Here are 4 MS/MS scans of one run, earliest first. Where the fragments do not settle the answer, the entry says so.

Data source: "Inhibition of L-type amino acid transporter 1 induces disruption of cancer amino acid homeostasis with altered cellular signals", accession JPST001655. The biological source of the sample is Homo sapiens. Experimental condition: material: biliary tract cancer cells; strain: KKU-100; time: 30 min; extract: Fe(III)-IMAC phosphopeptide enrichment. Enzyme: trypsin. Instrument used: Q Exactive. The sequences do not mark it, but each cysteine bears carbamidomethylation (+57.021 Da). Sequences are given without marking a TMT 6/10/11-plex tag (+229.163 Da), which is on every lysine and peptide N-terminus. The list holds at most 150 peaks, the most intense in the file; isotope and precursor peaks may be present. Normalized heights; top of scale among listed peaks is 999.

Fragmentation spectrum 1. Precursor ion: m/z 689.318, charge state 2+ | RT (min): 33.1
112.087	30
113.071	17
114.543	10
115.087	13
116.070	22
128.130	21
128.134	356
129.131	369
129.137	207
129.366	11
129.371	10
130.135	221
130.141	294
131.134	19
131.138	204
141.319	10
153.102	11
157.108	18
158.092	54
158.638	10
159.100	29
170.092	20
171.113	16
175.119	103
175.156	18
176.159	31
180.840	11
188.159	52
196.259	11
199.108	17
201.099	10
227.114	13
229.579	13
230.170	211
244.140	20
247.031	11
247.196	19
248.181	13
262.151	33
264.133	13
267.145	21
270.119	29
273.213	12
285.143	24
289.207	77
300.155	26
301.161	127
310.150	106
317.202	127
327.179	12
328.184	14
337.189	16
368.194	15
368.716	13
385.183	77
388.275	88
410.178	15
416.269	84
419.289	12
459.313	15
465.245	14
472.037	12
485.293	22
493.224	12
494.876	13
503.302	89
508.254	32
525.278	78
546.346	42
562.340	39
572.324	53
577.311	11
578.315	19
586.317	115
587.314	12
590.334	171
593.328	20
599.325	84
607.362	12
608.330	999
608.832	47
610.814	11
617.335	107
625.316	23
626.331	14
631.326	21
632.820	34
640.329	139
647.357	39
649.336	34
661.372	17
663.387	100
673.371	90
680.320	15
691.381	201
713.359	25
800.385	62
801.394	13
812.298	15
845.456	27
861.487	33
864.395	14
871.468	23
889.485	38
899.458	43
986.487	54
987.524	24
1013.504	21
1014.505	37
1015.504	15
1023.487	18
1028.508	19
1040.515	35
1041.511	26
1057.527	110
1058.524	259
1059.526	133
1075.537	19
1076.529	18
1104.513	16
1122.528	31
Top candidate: SVSSTPTM[+15.9949]S[+79.9663]R (prob. 65%); alternatively SVSSTPT[+79.9663]M[+15.9949]SR (prob. 25%); alternatively SVSST[+79.9663]PTM[+15.9949]SR (prob. 5%)
Labelled peaks (best match): immonium R-NH3 at 112.087; reporter ion at 128.130; reporter ion at 128.134; reporter ion at 129.131; reporter ion at 129.137; reporter ion at 130.135; reporter ion at 130.141; reporter ion at 131.134; reporter ion at 131.138; y1-H2O at 157.108; y1-NH3 at 158.092; y1 at 175.119; cleaved tag at 230.170; y2-H3PO4 at 244.140; a1 at 289.207; TPT internal at 300.155; b1 at 317.202; a2 at 388.275; b2 at 416.269; b3-H2O at 485.293; b3 at 503.302; a4 at 562.340; b4-H2O at 572.324; b4 at 590.334; precursor-H3PO4²⁺ at 640.329; a5 at 663.387; b5-H2O at 673.371; b5 at 691.381; a7 at 861.487; y8-H3PO4 at 864.395; b7-H2O at 871.468; b7 at 889.485

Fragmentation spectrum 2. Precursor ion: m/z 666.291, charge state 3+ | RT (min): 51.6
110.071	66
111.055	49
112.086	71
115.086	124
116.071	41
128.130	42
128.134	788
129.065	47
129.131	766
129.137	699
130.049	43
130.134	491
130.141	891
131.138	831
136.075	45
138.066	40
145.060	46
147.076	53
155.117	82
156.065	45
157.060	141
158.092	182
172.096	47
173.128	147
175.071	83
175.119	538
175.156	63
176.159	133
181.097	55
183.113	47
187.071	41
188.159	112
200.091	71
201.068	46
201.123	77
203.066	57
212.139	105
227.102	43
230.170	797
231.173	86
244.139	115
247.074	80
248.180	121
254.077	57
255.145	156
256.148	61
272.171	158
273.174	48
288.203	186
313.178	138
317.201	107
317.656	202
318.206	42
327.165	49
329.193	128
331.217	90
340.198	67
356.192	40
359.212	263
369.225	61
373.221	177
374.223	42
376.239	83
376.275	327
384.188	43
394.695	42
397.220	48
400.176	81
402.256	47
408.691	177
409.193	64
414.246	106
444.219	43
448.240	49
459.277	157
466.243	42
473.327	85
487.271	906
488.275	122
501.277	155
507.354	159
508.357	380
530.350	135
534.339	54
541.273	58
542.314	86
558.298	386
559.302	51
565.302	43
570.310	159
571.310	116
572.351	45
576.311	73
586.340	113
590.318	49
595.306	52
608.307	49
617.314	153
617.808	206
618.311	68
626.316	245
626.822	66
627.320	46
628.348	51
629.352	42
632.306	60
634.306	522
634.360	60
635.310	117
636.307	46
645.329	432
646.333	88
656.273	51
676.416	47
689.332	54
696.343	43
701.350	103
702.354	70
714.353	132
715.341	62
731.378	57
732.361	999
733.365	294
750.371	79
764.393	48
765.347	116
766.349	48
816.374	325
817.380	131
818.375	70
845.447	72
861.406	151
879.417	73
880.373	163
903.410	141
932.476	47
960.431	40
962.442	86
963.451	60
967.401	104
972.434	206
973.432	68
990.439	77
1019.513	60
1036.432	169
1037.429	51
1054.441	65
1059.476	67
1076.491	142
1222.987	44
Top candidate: EQM[+15.9949]MNSSISSGSGS[+79.9663]LR as its M+1 isotope (prob. 80%); alternatively EQM[+15.9949]MNSSISSGS[+79.9663]GSLR as its M+1 isotope (prob. 5%)
Labelled peaks (best match): immonium R-NH3 at 112.086; reporter ion at 128.130; reporter ion at 128.134; reporter ion at 129.131; reporter ion at 129.137; reporter ion at 130.134; reporter ion at 130.141; reporter ion at 131.138; y1-NH3 at 158.092; y1 at 175.119; cleaved tag at 230.170; cleaved tag iso1 at 231.173; y2 at 288.203; a1 at 331.217; b1 at 359.212; y4-H3PO4 at 414.246; a2 at 459.277; b2 at 487.271; b2 iso1 at 488.275; y5-H3PO4 at 501.277; y6-H3PO4 at 558.298; y6-H3PO4 iso1 at 559.302; b3-CH4SO at 570.310; b3-CH4SO iso1 at 571.310; b3 at 634.306; b3 iso1 at 635.310; y7-H3PO4 at 645.329; y7-H3PO4 iso1 at 646.333; y6 at 656.273; b4-CH4SO at 701.350; b4-CH4SO iso1 at 702.354; y8-H3PO4 at 732.361; y8-H3PO4 iso1 at 733.365; b4 at 765.347; b4 iso1 at 766.349; y9-H3PO4 at 845.447; y10-H3PO4 at 932.476; y11-H3PO4 at 1019.513; b7-NH3 at 1036.432; b7-NH3 iso1 at 1037.429

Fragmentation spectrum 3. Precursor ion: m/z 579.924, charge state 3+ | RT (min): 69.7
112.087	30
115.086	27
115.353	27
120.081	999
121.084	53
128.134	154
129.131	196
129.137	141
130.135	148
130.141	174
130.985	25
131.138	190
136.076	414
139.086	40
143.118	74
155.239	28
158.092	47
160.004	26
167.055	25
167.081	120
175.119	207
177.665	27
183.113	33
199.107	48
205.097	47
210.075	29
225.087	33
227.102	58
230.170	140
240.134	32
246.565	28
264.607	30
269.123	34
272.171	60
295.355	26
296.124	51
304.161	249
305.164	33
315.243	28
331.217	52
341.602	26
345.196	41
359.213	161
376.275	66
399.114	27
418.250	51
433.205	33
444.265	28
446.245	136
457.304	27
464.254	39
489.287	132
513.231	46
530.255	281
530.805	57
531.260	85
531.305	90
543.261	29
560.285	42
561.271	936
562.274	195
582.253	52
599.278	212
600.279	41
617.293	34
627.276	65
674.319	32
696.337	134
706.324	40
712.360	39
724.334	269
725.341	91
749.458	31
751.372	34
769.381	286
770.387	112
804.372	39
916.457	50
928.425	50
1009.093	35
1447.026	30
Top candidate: ESNYFGLS[+79.9663]PEER as its M+1 isotope (prob. 85%)
Explained intensity: 60%
Labelled peaks: immonium R-NH3 at 112.087; immonium F at 120.081; immonium F iso1 at 121.084; reporter ion at 128.134; reporter ion at 129.131; reporter ion at 129.137; reporter ion at 130.135; reporter ion at 130.141; reporter ion at 131.138; immonium Y at 136.076; y1-NH3 at 158.092; y1 at 175.119; PE-CO internal at 199.107; FG internal at 205.097; PE internal at 227.102; cleaved tag at 230.170; y2 at 304.161; y2 iso1 at 305.164; a1 at 331.217; b1 at 359.213; a2 at 418.250; y3 at 433.205; b2 at 446.245; y4-NH3 at 513.231; y4 at 530.255; y4 iso1 at 531.260; b3-NH3 at 543.261; b3 at 560.285; y5-H3PO4 at 599.278; y5-H3PO4 iso1 at 600.279; b4-NH3 at 706.324; y6-H3PO4 at 712.360; y7-H3PO4 at 769.381; y7-H3PO4 iso1 at 770.387; y8-H3PO4 at 916.457

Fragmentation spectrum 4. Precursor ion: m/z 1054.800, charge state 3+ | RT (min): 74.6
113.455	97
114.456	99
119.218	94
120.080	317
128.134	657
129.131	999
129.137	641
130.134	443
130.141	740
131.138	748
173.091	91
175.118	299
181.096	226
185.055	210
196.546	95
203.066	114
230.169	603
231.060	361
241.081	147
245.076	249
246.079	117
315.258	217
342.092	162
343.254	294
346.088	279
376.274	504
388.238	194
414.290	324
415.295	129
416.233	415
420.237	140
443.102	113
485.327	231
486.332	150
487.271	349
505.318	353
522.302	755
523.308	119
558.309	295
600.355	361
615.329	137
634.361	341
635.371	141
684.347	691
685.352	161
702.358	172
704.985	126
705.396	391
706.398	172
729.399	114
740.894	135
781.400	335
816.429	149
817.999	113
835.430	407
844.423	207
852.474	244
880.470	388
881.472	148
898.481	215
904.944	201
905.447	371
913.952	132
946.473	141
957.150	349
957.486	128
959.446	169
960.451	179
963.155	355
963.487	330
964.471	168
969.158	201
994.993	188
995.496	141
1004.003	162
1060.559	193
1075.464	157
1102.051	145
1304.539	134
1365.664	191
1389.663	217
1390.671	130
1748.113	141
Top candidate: GEAAGS[+79.9663]PVPT[+79.9663]PPRS[+79.9663]PAQEEPTDFLSR (prob. 40%)
Labelled peaks: immonium F at 120.080; reporter ion at 128.134; reporter ion at 129.131; reporter ion at 129.137; reporter ion at 130.134; reporter ion at 130.141; reporter ion at 131.138; y1 at 175.118; cleaved tag at 230.169; a2 at 388.238; b2 at 416.233; b3 at 487.271; y4 at 522.302; y4 iso1 at 523.308; b4 at 558.309; b5 at 615.329; b6-H3PO4 at 684.347; b6-H3PO4 iso1 at 685.352; b7-H3PO4 at 781.400; y7 at 835.430; b8-H3PO4 at 880.470; b8-H3PO4 iso1 at 881.472; y16-H3PO4²⁺ at 904.944; y16-H3PO4²⁺ iso1 at 905.447; y8 at 964.471; y12 at 1389.663; y12 iso1 at 1390.671